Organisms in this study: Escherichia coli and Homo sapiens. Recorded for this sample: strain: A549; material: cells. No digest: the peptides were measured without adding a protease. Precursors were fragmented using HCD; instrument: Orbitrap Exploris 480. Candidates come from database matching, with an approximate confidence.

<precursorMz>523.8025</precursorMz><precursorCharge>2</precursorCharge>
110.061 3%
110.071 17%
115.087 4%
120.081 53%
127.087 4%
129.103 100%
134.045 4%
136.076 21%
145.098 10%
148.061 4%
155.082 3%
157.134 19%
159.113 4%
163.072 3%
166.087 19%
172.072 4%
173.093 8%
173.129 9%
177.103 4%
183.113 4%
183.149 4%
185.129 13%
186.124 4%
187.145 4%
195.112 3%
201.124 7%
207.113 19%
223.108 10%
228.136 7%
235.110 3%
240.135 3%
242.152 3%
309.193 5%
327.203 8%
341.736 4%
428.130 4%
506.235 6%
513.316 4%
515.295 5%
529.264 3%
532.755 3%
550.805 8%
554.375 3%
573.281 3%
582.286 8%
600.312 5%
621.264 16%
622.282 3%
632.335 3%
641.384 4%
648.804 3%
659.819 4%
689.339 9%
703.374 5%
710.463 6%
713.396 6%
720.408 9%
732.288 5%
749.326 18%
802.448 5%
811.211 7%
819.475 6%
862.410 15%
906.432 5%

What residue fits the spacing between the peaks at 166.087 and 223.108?
Taking the difference yields 57.021, in agreement with glycine (G), residue mass 57.021.

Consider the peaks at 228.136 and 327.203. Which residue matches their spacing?
The residue matching the gap of 99.067 is valine (V), residue mass 99.068.

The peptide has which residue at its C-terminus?
Phenylalanine, symbol F.

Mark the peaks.
120.081  imm(F)
166.087  y(1)
223.108  y(2)
228.136  b(2)
309.193  b(3)-H2O
327.203  b(3)
515.295  precursor-NH3(2+)
554.375  b(5)
703.374  y(7)-NH3
710.463  b(7)
720.408  y(7)
802.448  y(8)-NH3
819.475  y(8)

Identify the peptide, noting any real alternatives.
[Acetyl]-GKVKVGVNGF (0.99)